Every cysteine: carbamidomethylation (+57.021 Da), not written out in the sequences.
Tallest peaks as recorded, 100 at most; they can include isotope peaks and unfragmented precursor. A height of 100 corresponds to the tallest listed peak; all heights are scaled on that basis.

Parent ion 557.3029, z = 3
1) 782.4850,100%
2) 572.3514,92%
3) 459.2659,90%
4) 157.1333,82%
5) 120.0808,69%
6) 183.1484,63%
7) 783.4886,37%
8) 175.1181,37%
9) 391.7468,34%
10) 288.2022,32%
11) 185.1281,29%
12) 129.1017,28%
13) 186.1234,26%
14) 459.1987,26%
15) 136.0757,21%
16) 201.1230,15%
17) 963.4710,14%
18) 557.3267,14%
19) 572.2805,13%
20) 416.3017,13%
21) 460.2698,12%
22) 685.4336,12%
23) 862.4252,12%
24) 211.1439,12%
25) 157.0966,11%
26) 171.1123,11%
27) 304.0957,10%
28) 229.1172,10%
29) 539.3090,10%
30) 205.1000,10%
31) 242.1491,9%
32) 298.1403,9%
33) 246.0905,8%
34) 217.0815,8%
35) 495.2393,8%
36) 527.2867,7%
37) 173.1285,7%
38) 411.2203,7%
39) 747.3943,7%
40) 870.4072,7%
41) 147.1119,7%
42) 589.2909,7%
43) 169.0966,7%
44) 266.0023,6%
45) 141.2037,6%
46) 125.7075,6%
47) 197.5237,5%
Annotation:
ion	m/z
y1	175.1181
y2	288.2022
y4	459.2659
y5	572.3514
y6	685.4336
y7	782.4850
y7 2+	391.7468
b2	185.1281
b3	242.1491
b9-H2O	870.4072
a2	157.1333
internal IG	171.1123
internal PI-CO	183.1484
internal DL-CO	201.1230
internal PI	211.1439
internal DL	229.1172
internal GMD	304.0957
y4 iso1	460.2698
y7 iso1	783.4886
Leading candidate: AIGMDLDATPILGNIR
Assignment confidence: 99%
PTMs: none; Chemical formula: C72H124N20O23S; Theoretical neutral mass: 1668.8869 Da; Precursor error: -0.0 ppm; Explained intensity: 65%; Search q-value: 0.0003

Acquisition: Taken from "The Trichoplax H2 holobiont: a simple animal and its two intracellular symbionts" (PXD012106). Source organism: Trichoplax sp. H2. Experimental condition: material: whole animals. Peptides were produced with trypsin as the protease. For these measurements the instrument was Q Exactive and fragmentation was done by HCD.